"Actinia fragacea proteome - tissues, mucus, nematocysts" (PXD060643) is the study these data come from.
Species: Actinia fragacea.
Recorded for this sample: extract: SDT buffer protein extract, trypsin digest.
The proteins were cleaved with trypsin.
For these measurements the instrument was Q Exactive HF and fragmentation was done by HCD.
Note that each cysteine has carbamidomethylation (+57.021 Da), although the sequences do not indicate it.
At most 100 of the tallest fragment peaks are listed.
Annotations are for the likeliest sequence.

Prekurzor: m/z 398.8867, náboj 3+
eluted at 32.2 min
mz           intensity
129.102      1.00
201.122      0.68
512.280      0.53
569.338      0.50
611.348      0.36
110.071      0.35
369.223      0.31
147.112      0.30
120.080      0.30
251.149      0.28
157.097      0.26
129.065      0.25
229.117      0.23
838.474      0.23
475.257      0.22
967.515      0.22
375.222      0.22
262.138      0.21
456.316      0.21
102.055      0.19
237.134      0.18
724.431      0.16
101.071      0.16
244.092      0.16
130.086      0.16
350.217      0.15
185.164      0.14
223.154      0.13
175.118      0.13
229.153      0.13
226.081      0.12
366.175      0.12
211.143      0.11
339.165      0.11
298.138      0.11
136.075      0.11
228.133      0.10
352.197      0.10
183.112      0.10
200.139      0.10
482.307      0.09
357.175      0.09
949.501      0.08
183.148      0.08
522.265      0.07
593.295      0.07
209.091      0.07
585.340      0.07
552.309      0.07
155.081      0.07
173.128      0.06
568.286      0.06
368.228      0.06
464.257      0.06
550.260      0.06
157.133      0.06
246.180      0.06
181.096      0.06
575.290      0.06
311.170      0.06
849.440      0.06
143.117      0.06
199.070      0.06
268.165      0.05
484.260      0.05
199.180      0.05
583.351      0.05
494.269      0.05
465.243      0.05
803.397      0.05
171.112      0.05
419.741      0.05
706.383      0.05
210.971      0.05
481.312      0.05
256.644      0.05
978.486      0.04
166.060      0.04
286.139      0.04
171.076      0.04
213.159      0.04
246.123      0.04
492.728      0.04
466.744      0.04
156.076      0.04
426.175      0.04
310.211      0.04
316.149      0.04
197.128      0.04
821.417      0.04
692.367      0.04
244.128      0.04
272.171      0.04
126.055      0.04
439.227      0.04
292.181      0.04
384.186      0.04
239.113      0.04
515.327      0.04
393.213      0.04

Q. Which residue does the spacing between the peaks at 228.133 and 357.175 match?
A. The observed gap, 129.042, agrees with the residue mass of glutamate (E), 129.043.

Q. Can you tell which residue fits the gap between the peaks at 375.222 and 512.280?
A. Observed 137.058, residue mass 137.059, matched to histidine (H).

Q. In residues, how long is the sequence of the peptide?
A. Peptide length = 11 residues.

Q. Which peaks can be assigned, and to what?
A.
147.11 → y(1)
262.14 → y(2)
375.22 → y(3)
512.28 → y(4)
256.64 → y(4)++
611.35 → y(5)
724.43 → y(6)
838.47 → y(7)
419.74 → y(7)++
967.52 → y(8)
484.26 → y(8)++
129.07 → b(2)
228.13 → b(3)
357.18 → b(4)
129.10 → y(1)-H2O
130.09 → y(1)-NH3
244.13 → y(2)-H2O
494.27 → y(4)-H2O
949.50 → y(8)-H2O
475.26 → y(8)-H2O++
339.17 → b(4)-H2O
803.40 → b(8)-NH3
101.07 → a(2)
200.14 → a(3)
393.21 → parent-NH3+++
286.14 → int. GVE
350.22 → int. LVH
366.18 → int. HID
464.26 → int. NLVH
465.24 → int. VHID
102.06 → immonium E
110.07 → immonium H

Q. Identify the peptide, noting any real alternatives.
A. AGVENLVHIDK
Confidence: near certain

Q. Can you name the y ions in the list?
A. y1, y2, y3, y4, y5, y6, y7 and y8.